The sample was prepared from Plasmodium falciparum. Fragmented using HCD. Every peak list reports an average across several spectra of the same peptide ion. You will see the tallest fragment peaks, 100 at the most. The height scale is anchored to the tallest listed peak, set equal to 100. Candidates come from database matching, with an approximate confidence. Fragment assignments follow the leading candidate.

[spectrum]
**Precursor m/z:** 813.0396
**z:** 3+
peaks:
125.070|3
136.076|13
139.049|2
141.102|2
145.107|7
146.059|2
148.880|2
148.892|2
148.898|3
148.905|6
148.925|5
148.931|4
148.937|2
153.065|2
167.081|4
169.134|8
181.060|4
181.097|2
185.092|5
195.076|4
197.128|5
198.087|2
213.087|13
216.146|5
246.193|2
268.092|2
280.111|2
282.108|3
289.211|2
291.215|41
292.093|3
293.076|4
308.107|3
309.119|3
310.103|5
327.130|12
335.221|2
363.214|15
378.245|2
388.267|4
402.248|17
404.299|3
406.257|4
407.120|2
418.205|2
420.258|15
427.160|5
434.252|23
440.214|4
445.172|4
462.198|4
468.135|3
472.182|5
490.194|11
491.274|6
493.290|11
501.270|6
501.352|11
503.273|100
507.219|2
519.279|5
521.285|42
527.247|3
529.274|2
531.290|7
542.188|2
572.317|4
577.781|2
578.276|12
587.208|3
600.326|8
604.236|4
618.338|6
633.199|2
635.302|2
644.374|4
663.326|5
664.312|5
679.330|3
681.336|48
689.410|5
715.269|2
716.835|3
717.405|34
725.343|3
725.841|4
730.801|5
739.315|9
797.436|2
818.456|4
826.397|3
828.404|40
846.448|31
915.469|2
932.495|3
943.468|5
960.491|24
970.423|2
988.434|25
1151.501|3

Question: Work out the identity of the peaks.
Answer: 291.22 is y1 +K(+144.10) | 420.26 is y2 +E | 681.34 is y4 +C(+57.02)T | 828.40 is y5 +F | 988.43 is y6 +C(+57.02) | 1151.50 is y7 +Y | 739.32 is y10++ +PDN | 216.15 is b1 +(+144.10)-A | 363.21 is b2 +F | 434.25 is b3 +A | 521.29 is b4 +S | 618.34 is b5 +P | 717.41 is b6 +V | 846.45 is b7 +E | 960.49 is b8 +N | 402.25 is y2-H2O | 663.33 is y4-H2O | 664.31 is y4-NH3 | 970.42 is y6-H2O | 730.80 is y10-NH3++ | 503.27 is b4-H2O | 600.33 is b5-H2O | 943.47 is b8-NH3 | 335.22 is a2 | 406.26 is a3 | 493.29 is a4 | 689.41 is a6 | 818.46 is a7 | 932.50 is a8 | 167.08 is int. SP-H2O | 169.13 is int. PV-CO | 185.09 is int. SP | 197.13 is int. PV | 213.09 is int. PD | 280.11 is int. C(+57.02)F-CO | 308.11 is int. C(+57.02)F | 327.13 is int. NPD | 440.21 is int. PVEN | 468.14 is int. C(+57.02)FC(+57.02) | 490.19 is int. PDNY | 136.08 is immonium Y | 145.11 is cleaved tag

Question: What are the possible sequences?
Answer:
1. (+144.10)-AFASPVENPDNYC(+57.02)FC(+57.02)TEK(+144.10), probability 98%

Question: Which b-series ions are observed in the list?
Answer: b1, b2, b3, b4, b5, b6, b7 and b8.

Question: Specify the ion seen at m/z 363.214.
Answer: m/z 363.214 is b2: the first 2 residues (AF), charge 1+.